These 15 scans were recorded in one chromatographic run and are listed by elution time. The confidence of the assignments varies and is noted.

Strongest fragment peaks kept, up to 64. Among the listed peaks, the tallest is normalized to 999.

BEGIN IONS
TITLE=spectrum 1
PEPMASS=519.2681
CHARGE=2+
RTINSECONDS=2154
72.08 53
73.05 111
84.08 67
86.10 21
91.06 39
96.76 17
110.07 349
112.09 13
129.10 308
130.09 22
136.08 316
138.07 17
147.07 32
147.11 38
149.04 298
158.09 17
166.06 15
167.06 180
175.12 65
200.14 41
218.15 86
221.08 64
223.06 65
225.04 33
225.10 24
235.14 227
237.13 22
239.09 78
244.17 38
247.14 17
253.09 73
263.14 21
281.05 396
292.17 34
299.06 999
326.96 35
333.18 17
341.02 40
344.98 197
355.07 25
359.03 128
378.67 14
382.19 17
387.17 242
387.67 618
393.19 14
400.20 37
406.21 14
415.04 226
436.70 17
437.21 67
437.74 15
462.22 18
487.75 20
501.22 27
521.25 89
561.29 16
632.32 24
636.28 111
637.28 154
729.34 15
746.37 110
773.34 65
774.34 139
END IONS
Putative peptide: YKNAVEDAK
Estimated confidence: 0.90
Share of listed intensity explained: 19%
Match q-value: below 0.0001
Protein match: SH3 domain-containing protein (TRIADDRAFT_59818, B3S6I6)
Protein positions: 263-271
Neutral mass: 1036.522 Da
Ion assignments: 72.08 [immonium V] | 84.08 [immonium K-NH3] | 129.10 [y1-H2O] | 130.09 [y1-NH3] | 136.08 [immonium Y] | 147.11 [y1] | 200.14 [y2-H2O] | 218.15 [y2] | 292.17 [b2] | 333.18 [y3] | 406.21 [b3] | 437.21 [b8-H2O^2+] | 437.74 [y8^2+] | 462.22 [y4] | 561.29 [y5] | 632.32 [y6] | 729.34 [y7-NH3] | 746.37 [y7]
Probably co-isolated: YVHDQSMR [z=2] - 175.12 [y1] | 263.14 [b2] | 393.19 [y3] | 400.20 [b3] | 521.25 [y4] | 636.28 [y5] | 773.34 [y6]

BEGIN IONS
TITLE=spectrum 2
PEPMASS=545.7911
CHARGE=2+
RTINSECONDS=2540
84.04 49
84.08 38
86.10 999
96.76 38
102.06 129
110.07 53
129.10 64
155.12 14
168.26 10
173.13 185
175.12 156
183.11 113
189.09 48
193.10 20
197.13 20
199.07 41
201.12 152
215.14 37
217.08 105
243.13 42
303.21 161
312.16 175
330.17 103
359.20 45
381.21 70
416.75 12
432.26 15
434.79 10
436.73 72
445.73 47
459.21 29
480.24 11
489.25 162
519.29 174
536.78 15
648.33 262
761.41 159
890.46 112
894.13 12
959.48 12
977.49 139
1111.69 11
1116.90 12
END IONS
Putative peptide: ISELESEKR
Estimated confidence: 0.99
Share of listed intensity explained: 92%
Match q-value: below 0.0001
Protein match: Axonemal dynein light chain p33 (TRIADDRAFT_27491, B3S206)
Protein positions: 191-199
Neutral mass: 1089.568 Da
Ion assignments: 84.04 [immonium E-H2O] | 84.08 [immonium K-NH3] | 86.10 [immonium L/I] | 102.06 [immonium E] | 173.13 [a2] | 175.12 [y1] | 183.11 [b2-H2O] | 189.09 [int. SE-CO] | 199.07 [int. SE-H2O] | 201.12 [b2] | 215.14 [int. EL-CO] | 217.08 [int. SE] | 243.13 [int. EL] | 303.21 [y2] | 312.16 [b3-H2O] | 330.17 [b3] | 381.21 [y6^2+] | 432.26 [y3] | 436.73 [y7-H2O^2+] | 445.73 [y7^2+] | 459.21 [int. SELE] | 480.24 [y8-H2O^2+] | 489.25 [y8^2+] | 519.29 [y4] | 536.78 [prec-H2O^2+] | 648.33 [y5] | 761.41 [y6] | 890.46 [y7] | 959.48 [y8-H2O] | 977.49 [y8]

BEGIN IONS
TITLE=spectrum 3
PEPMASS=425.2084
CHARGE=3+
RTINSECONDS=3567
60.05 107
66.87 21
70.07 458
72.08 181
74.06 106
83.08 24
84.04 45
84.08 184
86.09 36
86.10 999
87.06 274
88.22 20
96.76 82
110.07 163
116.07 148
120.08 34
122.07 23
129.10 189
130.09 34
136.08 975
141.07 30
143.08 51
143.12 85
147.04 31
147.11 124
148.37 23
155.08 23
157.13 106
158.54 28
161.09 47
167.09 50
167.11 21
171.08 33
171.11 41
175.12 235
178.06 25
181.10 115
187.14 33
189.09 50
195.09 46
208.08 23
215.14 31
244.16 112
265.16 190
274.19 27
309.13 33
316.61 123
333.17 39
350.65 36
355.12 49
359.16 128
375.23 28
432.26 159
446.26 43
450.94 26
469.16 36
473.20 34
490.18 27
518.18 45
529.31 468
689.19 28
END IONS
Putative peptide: YC[Carbamidomethyl]GHNLPGTVR
Estimated confidence: 0.99
Share of listed intensity explained: 67%
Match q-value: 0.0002
Protein match: Cubilin (TRIADDRAFT_53561, B3RPJ1)
Protein positions: 1577-1587
Neutral mass: 1272.603 Da
Ion assignments: 70.07 [immonium P] | 72.08 [immonium V] | 74.06 [immonium T] | 86.10 [immonium L/I] | 87.06 [immonium N] | 110.07 [immonium H] | 136.08 [immonium Y] | 155.08 [int. PG] | 167.09 [int. GH-CO] | 175.12 [y1] | 195.09 [int. GH] | 265.16 [y5^2+] | 274.19 [y2] | 309.13 [int. GHN] | 316.61 [b5^2+] | 355.12 [int. C[Carbamidomethyl]GH] | 375.23 [y3] | 432.26 [y4] | 469.16 [int. C[Carbamidomethyl]GHN] | 490.18 [a4] | 518.18 [b4] | 529.31 [y5]

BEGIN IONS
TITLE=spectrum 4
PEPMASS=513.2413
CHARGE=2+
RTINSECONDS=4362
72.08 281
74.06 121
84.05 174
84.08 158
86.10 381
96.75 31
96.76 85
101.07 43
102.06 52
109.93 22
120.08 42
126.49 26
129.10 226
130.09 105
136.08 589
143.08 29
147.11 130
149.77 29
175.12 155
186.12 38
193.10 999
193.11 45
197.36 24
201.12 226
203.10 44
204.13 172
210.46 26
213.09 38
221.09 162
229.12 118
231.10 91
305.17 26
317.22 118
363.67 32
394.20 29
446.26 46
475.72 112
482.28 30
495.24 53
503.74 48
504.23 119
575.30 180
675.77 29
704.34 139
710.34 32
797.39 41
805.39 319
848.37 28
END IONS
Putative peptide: GYTEEELGK
Estimated confidence: 0.99
Share of listed intensity explained: 75%
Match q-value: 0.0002
Protein match: Dipeptidase (TRIADDRAFT_63860, B3RVF6)
Protein positions: 336-344
Neutral mass: 1024.468 Da
Ion assignments: 74.06 [immonium T] | 84.05 [immonium E-H2O] | 84.08 [immonium K-NH3] | 86.10 [immonium L/I] | 102.06 [immonium E] | 129.10 [y1-H2O] | 130.09 [y1-NH3] | 136.08 [immonium Y] | 147.11 [y1] | 186.12 [y2-H2O] | 193.10 [a2] | 203.10 [int. TE-CO] | 204.13 [y2] | 213.09 [int. TE-H2O] | 221.09 [b2] | 231.10 [int. TE] | 317.22 [y3] | 394.20 [y7-H2O^2+] | 446.26 [y4] | 475.72 [y8-H2O^2+] | 504.23 [prec-H2O^2+] | 575.30 [y5] | 704.34 [y6] | 805.39 [y7]

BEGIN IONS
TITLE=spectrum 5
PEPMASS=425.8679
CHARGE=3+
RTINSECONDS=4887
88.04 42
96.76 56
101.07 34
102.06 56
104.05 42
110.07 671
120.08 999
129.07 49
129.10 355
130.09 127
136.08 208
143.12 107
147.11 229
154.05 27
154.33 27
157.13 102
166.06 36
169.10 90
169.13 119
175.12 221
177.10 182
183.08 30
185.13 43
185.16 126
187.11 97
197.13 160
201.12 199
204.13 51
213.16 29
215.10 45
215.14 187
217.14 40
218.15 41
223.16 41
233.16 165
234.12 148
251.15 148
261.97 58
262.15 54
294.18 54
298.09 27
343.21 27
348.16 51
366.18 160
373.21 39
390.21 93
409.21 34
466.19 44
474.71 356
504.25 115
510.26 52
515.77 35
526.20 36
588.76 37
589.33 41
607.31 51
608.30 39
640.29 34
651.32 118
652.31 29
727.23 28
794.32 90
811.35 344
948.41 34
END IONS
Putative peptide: VDIHC[Carbamidomethyl]FNQSR
Estimated confidence: 0.99
Share of listed intensity explained: 51%
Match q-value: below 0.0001
Protein match: UTP--glucose-1-phosphate uridylyltransferase (TRIADDRAFT_32175, B3SAK4)
Protein positions: 172-181
Neutral mass: 1274.582 Da
Ion assignments: 88.04 [immonium D] | 101.07 [immonium Q] | 110.07 [immonium H] | 120.08 [immonium F] | 175.12 [y1] | 187.11 [a2] | 215.10 [b2] | 223.16 [int. IH-CO] | 251.15 [int. IH] | 262.15 [y2] | 298.09 [int. HC[Carbamidomethyl]] | 366.18 [int. DIH] | 390.21 [y3] | 466.19 [y7-NH3^2+] | 474.71 [y7^2+] | 504.25 [y4] | 526.20 [int. DIHC[Carbamidomethyl]] | 588.76 [y9^2+] | 651.32 [y5] | 794.32 [y6-NH3] | 811.35 [y6] | 948.41 [y7]

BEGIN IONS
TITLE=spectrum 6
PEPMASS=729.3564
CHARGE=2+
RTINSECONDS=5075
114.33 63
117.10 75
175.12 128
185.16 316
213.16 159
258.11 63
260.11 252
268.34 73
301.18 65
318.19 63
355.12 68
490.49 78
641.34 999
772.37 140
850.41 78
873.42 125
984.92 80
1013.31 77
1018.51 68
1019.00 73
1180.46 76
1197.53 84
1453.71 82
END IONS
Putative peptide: IVEQDTMPPSGQR
Estimated confidence: 0.90
Share of listed intensity explained: 59%
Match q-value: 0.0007
Protein match: RNA helicase (TRIADDRAFT_33552, B3SCV4)
Protein positions: 286-298
Neutral mass: 1456.698 Da
Ion assignments: 175.12 [y1] | 185.16 [a2] | 213.16 [b2] | 258.11 [int. EQ] | 641.34 [y6] | 772.37 [y7] | 873.42 [y8]

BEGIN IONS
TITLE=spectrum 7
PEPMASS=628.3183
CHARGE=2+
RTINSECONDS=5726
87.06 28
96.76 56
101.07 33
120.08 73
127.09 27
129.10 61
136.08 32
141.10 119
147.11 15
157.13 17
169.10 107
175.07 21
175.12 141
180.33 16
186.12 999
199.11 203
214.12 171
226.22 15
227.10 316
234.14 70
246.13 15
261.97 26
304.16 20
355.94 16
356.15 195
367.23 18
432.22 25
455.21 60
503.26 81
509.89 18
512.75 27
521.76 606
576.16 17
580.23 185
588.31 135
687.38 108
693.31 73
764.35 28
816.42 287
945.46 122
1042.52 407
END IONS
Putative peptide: NVPEEVGQVER
Estimated confidence: 0.99
Share of listed intensity explained: 77%
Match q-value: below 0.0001
Protein match: Gamma-butyrobetaine dioxygenase (TRIADDRAFT_33849, B3SDF2)
Protein positions: 199-209
Neutral mass: 1254.622 Da
Ion assignments: 87.06 [a1] | 101.07 [immonium Q] | 175.12 [y1] | 186.12 [a2] | 199.11 [int. PE-CO] | 214.12 [b2] | 227.10 [int. PE] | 304.16 [y2] | 356.15 [int. PEE] | 455.21 [int. VPEE] | 521.76 [y9^2+] | 588.31 [y5] | 687.38 [y6] | 816.42 [y7] | 945.46 [y8] | 1042.52 [y9]

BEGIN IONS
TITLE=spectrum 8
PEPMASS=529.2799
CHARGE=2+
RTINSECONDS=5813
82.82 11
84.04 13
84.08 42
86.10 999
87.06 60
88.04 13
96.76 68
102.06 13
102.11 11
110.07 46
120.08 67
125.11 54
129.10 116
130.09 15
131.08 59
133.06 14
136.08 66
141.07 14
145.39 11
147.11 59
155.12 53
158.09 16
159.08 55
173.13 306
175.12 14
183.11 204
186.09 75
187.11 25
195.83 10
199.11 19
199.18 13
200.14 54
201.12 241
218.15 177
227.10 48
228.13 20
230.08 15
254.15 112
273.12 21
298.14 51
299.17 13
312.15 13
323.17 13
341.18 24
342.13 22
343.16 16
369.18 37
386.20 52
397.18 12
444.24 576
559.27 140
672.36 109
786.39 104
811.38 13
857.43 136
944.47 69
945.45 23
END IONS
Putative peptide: LSANIDPEAK
Estimated confidence: 0.99
Share of listed intensity explained: 88%
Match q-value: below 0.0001
Protein match: Histidine kinase/HSP90-like ATPase domain-containing protein (TRIADDRAFT_64388, B3SC78)
Protein positions: 625-634
Neutral mass: 1056.545 Da
Ion assignments: 84.04 [immonium E-H2O] | 84.08 [immonium K-NH3] | 86.10 [immonium L/I] | 87.06 [immonium N] | 88.04 [immonium D] | 102.06 [immonium E] | 129.10 [y1-H2O] | 130.09 [y1-NH3] | 131.08 [int. SA-CO] | 141.07 [int. SA-H2O] | 147.11 [y1] | 158.09 [int. AN-CO] | 159.08 [int. SA] | 173.13 [a2] | 183.11 [b2-H2O] | 186.09 [int. AN] | 199.11 [int. PE-CO] | 200.14 [y2-H2O] | 201.12 [b2] | 218.15 [y2] | 227.10 [int. PE] | 228.13 [int. NI] | 254.15 [b3-H2O] | 273.12 [int. SAN] | 298.14 [int. PEA] | 299.17 [int. ANI] | 342.13 [int. DPE] | 343.16 [int. NID] | 369.18 [b4-NH3] | 386.20 [b4] | 444.24 [y4] | 559.27 [y5] | 672.36 [y6] | 786.39 [y7] | 857.43 [y8] | 944.47 [y9]

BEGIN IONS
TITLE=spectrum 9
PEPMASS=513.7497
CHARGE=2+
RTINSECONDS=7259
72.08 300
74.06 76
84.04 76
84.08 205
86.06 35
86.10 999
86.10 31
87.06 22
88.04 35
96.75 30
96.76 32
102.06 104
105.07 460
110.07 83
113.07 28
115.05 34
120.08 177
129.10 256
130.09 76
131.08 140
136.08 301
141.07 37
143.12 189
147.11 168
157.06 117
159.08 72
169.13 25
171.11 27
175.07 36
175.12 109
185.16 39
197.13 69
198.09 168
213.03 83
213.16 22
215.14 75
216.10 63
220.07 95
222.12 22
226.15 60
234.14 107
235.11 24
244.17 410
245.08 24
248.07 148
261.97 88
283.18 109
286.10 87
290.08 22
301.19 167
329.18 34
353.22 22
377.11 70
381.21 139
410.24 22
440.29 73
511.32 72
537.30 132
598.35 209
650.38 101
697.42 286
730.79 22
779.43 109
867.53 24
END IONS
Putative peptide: SC[Carbamidomethyl]EIGVFSK
Estimated confidence: 0.99
Share of listed intensity explained: 44%
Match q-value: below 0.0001
Protein match: Eukaryotic translation initiation factor 6 (EIF6, B3RIN6)
Protein positions: 10-18
Neutral mass: 1025.485 Da
Ion assignments: 72.08 [immonium V] | 84.04 [immonium E-H2O] | 84.08 [immonium K-NH3] | 86.10 [immonium L/I] | 102.06 [immonium E] | 120.08 [immonium F] | 129.10 [y1-H2O] | 130.09 [y1-NH3] | 147.11 [y1] | 220.07 [a2] | 234.14 [y2] | 248.07 [b2] | 377.11 [b3] | 381.21 [y3] | 537.30 [y5] | 650.38 [y6] | 779.43 [y7]
Probably co-isolated: GTGIVSAPVPK [z=2] - 159.08 [b2] | 216.10 [b3] | 244.17 [y2] | 329.18 [b4] | 440.29 [y4] | 511.32 [y5] | 598.35 [y6] | 697.42 [y7] | 867.53 [y9]

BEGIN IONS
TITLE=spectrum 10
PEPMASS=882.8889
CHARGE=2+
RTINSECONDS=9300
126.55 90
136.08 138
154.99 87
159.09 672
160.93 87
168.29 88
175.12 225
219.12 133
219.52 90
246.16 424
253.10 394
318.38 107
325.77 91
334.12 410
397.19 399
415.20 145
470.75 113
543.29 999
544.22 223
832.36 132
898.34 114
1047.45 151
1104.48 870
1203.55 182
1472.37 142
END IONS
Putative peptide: EVWM[Oxidation]VGSQC[Carbamidomethyl]EPAEAR
Estimated confidence: 0.99
Share of listed intensity explained: 74%
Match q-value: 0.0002
Protein match: glutamyl aminopeptidase (TRIADDRAFT_63839, B3RUZ0)
Protein positions: 236-250
Neutral mass: 1763.763 Da
Ion assignments: 159.09 [immonium W] | 175.12 [y1] | 246.16 [y2] | 334.12 [int. WM[Oxidation]] | 397.19 [b3-H2O] | 415.20 [b3] | 543.29 [y5] | 544.22 [b4-H2O] | 832.36 [y7] | 1047.45 [y9] | 1104.48 [y10] | 1203.55 [y11]

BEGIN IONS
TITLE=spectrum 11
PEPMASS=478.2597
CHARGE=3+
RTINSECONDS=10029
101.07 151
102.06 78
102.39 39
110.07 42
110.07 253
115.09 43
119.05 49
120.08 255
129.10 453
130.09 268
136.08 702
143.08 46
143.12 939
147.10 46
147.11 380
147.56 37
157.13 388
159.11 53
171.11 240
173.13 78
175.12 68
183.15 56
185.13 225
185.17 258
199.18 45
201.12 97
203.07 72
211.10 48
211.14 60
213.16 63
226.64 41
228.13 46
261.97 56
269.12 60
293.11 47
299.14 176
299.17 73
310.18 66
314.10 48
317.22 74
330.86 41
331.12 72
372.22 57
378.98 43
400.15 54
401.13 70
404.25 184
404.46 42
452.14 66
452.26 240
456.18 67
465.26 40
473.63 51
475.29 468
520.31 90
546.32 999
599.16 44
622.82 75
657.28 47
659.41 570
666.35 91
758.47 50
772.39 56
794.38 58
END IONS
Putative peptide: GIQSDSSVLAASGIK
Estimated confidence: 0.99
Share of listed intensity explained: 63%
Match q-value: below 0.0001
Protein match: Profilin (TRIADDRAFT_35180, B3RIX1)
Protein positions: 49-63
Neutral mass: 1431.757 Da
Ion assignments: 101.07 [immonium Q] | 115.09 [int. AA-CO] | 129.10 [y1-H2O] | 130.09 [y1-NH3] | 143.08 [int. AA] | 143.12 [a2] | 147.11 [y1] | 157.13 [int. LA-CO] | 159.11 [y3^2+] | 171.11 [b2] | 185.13 [int. LA] | 185.17 [int. VL-CO] | 203.07 [int. SD] | 213.16 [int. VL] | 299.17 [b3] | 317.22 [y3] | 331.12 [int. QSD] | 404.25 [y4] | 475.29 [y5] | 546.32 [y6] | 622.82 [y13-H2O^2+] | 657.28 [b7-H2O] | 659.41 [y7] | 758.47 [y8]

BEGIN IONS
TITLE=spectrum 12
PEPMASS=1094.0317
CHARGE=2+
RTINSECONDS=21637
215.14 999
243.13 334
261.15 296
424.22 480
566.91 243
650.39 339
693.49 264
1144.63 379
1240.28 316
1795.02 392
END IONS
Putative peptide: EILNNDFQFETADLLYNK
Estimated confidence: 0.60
Neutral mass: 2186.049 Da
Ion assignments: 215.14 [a2] | 243.13 [b2] | 261.15 [y2] | 424.22 [y3] | 650.39 [y5]

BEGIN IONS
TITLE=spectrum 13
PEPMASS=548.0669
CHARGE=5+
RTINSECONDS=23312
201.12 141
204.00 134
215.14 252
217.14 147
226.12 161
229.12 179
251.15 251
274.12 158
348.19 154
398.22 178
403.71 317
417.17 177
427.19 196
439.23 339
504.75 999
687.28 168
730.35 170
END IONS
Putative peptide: LHDYDDNSKLDGLEIMAALSHHNK
Estimated confidence: 0.60
Neutral mass: 2735.298 Da
Ion assignments: 201.12 [int. LS] | 229.12 [int. LD] | 251.15 [b2] | 274.12 [int. MAA] | 398.22 [y3] | 403.71 [y7^2+] | 439.23 [y8^2+] | 504.75 [y9^2+]

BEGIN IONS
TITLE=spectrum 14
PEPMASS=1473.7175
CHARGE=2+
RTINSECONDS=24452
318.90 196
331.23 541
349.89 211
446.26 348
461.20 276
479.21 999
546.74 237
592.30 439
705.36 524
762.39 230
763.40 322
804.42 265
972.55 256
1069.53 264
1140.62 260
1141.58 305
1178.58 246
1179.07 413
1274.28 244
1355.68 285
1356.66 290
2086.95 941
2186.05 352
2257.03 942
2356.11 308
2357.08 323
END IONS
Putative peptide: VYDTIVAVDDQLMEDVAHQVC[Carbamidomethyl]VDALK
Estimated confidence: 0.90
Share of listed intensity explained: 39%
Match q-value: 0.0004
Neutral mass: 2945.420 Da
Ion assignments: 331.23 [y3] | 446.26 [y4] | 461.20 [b4-H2O] | 479.21 [b4] | 592.30 [b5] | 705.36 [y6] | 762.39 [b7] | 804.42 [y7] | 1069.53 [y9]

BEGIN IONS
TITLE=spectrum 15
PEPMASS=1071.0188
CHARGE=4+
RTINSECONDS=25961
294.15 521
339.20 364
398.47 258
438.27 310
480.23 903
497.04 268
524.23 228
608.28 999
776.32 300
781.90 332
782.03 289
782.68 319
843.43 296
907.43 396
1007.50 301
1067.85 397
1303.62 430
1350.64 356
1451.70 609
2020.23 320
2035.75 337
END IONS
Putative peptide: LGDNDATLFDQLFPQLVTELTEDGLANDQTVDAIQWM[Oxidation]K
Estimated confidence: 0.60
Neutral mass: 4280.046 Da
Ion assignments: 294.15 [y2] | 339.20 [int. PQL] | 438.27 [int. PQLV] | 480.23 [y3] | 608.28 [y4] | 843.43 [y7-CH4SO] | 907.43 [y7] | 1303.62 [b12] | 1350.64 [y11]

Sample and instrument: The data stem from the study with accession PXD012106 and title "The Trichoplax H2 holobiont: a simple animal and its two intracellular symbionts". The biological source of the sample is Trichoplax sp. H2. The sample: material: whole animals. For digestion, trypsin was used. Peptides were fragmented with HCD and the spectra were recorded on Q Exactive.